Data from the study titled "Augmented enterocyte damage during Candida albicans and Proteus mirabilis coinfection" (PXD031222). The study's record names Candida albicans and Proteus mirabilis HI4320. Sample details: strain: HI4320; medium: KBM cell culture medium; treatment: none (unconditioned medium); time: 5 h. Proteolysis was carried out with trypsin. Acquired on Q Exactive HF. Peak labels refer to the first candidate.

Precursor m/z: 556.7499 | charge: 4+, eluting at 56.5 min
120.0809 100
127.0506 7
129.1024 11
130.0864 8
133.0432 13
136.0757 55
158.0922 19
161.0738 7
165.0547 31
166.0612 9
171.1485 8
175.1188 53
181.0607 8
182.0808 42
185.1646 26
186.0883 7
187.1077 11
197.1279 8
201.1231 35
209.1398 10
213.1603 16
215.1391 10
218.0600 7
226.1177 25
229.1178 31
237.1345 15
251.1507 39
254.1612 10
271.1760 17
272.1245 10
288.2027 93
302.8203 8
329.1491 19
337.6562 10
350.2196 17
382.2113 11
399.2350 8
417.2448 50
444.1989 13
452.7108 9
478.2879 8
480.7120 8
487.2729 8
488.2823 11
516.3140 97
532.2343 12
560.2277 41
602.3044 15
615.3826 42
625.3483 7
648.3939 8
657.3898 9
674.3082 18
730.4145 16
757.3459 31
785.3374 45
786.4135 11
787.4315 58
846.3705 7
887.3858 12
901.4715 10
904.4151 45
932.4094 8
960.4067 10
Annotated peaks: y1 +R = 175.1188, y2 +I = 288.2027, y3 +E = 417.2448, y4 +V = 516.3140, y5 +V = 615.3826, y6 +D = 730.4145, y7 +G = 787.4315, b2 +LH = 251.1507, b3 +V = 350.2196, b4 +H = 487.2729, b5 +D = 602.3044, b7 +EN[+0.9840] = 846.3705, b8²⁺ +N = 480.7120, y1-NH3 = 158.0922, y2-NH3 = 271.1760, y3-H2O = 399.2350, int(GDV) = 272.1245, imm C(cam) = 133.0432
Peptide call: LHVHDEN[+0.9840]NEC[+57.0215]GMGDVVEIR
P(correct): 70%
Alternative assignments: LHVHDENN[+0.9840]EC[+57.0215]GMGDVVEIR (confidence 30%)
The site of the modification is ambiguous.
Species: Proteus mirabilis; Measured neutral mass: 2222.970 Da